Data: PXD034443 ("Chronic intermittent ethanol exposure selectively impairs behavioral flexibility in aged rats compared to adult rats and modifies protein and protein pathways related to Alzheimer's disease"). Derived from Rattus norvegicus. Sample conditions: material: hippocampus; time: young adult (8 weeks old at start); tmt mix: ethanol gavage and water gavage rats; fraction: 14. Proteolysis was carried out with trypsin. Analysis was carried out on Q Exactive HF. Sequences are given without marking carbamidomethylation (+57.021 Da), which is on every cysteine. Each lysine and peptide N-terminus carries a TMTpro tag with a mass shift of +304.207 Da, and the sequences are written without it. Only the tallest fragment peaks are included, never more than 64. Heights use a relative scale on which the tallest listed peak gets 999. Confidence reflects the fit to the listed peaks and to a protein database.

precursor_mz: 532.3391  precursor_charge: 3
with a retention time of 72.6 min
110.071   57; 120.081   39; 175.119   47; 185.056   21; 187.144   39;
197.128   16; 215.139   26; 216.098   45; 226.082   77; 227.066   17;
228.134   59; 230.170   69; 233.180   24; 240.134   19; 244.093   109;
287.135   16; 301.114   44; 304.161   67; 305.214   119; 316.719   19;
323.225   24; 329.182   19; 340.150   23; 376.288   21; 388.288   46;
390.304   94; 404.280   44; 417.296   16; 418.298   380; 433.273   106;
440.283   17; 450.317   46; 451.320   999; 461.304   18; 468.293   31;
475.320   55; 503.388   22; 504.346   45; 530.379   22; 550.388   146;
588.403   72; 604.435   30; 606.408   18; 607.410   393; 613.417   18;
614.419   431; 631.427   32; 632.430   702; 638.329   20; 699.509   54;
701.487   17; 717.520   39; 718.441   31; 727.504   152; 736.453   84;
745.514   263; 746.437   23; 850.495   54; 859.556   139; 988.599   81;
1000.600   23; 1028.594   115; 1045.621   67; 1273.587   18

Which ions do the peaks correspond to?
| m/z | ion |
|---|---|
| 187.144 | internal LT-CO |
| 197.128 | internal LT-H2O |
| 215.139 | internal LT |
| 216.098 | internal NE-CO |
| 226.082 | internal NE-H2O |
| 228.134 | internal LN |
| 244.093 | internal NE |
| 301.114 | internal NEG |
| 305.214 | tag ion |
| 329.182 | internal TLN |
| 390.304 | a(1) |
| 418.298 | b(1) |
| 451.320 | y(1) |
| 503.388 | a(2) |
| 550.388 | y(2) |
| 604.435 | a(3) |
| 607.410 | y(3) |
| 614.419 | b(3)-H2O |
| 632.430 | b(3) |
| 717.520 | a(4) |
| 718.441 | y(4)-H2O |
| 727.504 | b(4)-H2O |
| 736.453 | y(4) |
| 745.514 | b(4) |
| 850.495 | y(5) |
| 859.556 | b(5) |
| 988.599 | b(6) |
| 1028.594 | b(7)-NH3 |
| 1045.621 | b(7) |

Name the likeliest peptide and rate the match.
ILTLNEGVK
Conf.: firm